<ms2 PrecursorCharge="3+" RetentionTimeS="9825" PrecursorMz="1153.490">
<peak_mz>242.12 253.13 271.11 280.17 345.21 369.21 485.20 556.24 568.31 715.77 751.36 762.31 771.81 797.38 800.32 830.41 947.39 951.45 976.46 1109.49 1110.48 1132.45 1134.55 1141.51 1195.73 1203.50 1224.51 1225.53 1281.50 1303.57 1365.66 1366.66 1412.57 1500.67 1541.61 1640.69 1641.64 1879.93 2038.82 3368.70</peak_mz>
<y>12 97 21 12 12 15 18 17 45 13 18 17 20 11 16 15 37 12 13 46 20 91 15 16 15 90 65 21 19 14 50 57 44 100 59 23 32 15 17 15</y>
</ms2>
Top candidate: TEDSIRDYEDGMEVDTTPTVAGQFEDADVDH at M+1
Match confidence: strong
Also possible: -
Modifications: none
Chemical formula: C143H213N37O61S
Calculated mass: 3456.4423 Da
Intensity explained: 54%
Backbone bonds with an ion: 14 of 30
Neutral mass: 3457.448 Da (M+1 peak)
Residues whose order the peaks leave open: T1-E9, D15-T17, P18-V20, G22-Q23, E25-D26, D28-V29, D30-H31
Identified fragments: 1500.67 -> y14; 1132.45 -> y10; 1203.50 -> y11; 1224.51 -> b10; 1541.61 -> b13; 1109.49 -> b9; 1412.57 -> b12; 947.39 -> y8; 1640.69 -> b14; 271.11 -> y2; 1281.50 -> b11; 485.20 -> y4; 556.24 -> y5; 762.31 -> b13-18^2; 800.32 -> y7; 369.21 -> int. PTVA

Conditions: Organism: Homo sapiens. The sample: material: colon mucosa biopsy (sigmoid); clinical group: healthy control; method: nanoLC C18, Q Exactive Plus, positive DDA, label-free. Spectra were acquired by HCD fragmentation.